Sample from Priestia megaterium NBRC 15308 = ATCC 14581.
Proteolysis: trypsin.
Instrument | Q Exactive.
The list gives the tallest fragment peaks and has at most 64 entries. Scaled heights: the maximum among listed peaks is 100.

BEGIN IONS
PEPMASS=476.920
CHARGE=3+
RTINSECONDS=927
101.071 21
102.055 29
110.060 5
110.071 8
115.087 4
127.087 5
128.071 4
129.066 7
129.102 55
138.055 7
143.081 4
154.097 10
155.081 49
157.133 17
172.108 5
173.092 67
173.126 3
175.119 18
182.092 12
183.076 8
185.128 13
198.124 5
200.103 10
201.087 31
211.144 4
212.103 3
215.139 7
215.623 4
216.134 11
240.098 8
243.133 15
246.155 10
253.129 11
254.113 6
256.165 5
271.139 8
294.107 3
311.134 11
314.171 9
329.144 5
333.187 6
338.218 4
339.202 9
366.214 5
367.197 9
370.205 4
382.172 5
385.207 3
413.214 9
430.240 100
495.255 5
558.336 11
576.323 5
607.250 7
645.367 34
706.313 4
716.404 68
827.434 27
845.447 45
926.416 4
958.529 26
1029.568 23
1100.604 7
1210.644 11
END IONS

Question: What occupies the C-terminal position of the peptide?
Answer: R, arginine.

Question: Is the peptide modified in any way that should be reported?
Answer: The answer is no.

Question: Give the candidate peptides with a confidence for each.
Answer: AEQAALEASKPGTR, 99%

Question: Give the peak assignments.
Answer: 430.240 -> y4, 716.404 -> y7, 173.092 -> a2, 155.081 -> int(PG), 845.447 -> y8, 645.367 -> y6, 201.087 -> b2, 102.055 -> imm. E, 827.434 -> y8-H2O, 958.529 -> y9, 1029.568 -> y10, 101.071 -> imm. Q, 175.119 -> y1, 157.133 -> int(AL-CO), 243.133 -> int(LE), 185.128 -> int(AL), 1210.644 -> y12-H2O, 558.336 -> y5, 216.134 -> int(SK), 311.134 -> b3-H2O, 200.103 -> int(QA), 314.171 -> int(ALE), 413.214 -> y4-NH3, 183.076 -> b2-H2O, 271.139 -> int(QAA), 1100.604 -> y11, 215.139 -> int(LE-CO), 333.187 -> y3, 198.124 -> int(SK-H2O), 172.108 -> int(QA-CO), 127.087 -> int(PG-CO), 329.144 -> b3, 382.172 -> b4-H2O, 256.165 -> int(AAL), 143.081 -> int(AA), 215.623 -> y4++, 370.205 -> int(SKPG), 115.087 -> int(AA-CO), 385.207 -> int(AALE)

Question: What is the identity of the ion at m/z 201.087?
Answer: You are looking at b2 at m/z 201.087, which corresponds to the first 2 residues (AE), charge 1+.

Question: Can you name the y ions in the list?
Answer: y1, y3, y4, y5, y6, y7, y8, y9, y10 and y11.

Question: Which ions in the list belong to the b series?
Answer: b2 and b3.

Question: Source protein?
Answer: Xaa-Pro dipeptidase (BG04_832, A0A0B6AGJ7), residues 259 to 272.